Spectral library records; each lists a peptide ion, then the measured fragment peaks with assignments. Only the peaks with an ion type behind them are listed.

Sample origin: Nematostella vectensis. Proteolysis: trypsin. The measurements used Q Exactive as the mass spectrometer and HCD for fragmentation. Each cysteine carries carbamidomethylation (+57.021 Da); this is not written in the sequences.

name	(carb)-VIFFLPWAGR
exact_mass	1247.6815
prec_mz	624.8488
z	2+
  586.310   1000 = y5
  256.166   880 = b2
  846.461   557 = y7
  403.234   464 = b3
  143.081   415 = b1
  699.391   380 = y6
  993.525   371 = y8
  115.087   348 = a1
  120.081   203 = imm F
  295.143   115 = int(FF)
  550.304   91 = b4
  267.150   88 = int(FF-CO)
  233.166   73 = int(IF-CO)
  261.160   64 = int(IF)
  284.140   62 = int(PW)
  408.225   57 = int(IFF)
  569.281   53 = y5-NH3
  228.169   50 = a2
END
Reliability: 0.90

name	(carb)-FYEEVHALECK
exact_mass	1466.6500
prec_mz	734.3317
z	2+
  136.076   1000 = imm Y
  120.081   720 = imm F
  307.143   625 = y2
  757.365   546 = y6
  163.087   536 = a1
  129.102   461 = y1-H2O
  191.082   461 = b1
  620.308   428 = y5
  1114.519   328 = y9
  147.113   304 = y1
  985.477   277 = y8
  354.145   265 = b2
  549.269   257 = y4
  110.072   245 = imm H
  639.296   243 = y10^2+
  856.434   229 = y7
  293.113   213 = int(YE)
  422.155   210 = int(YEE)
  436.185   156 = y3
  483.187   155 = b3
  133.043   150 = imm C(cam)
  418.177   143 = y3-H2O
  130.086   133 = y1-NH3
  612.226   132 = b4
  259.092   118 = int(EE)
  557.762   116 = y9^2+
  1277.589   114 = y10
  451.233   106 = int(HALE)
  548.756   100 = y9-H2O^2+
  379.189   84 = y6^2+
  265.118   82 = int(YE-CO)
  919.392   78 = b7
  289.133   78 = y2-H2O
  1096.501   76 = y9-H2O
  428.720   75 = y7^2+
  209.103   71 = int(HA)
END
Reliability: 0.90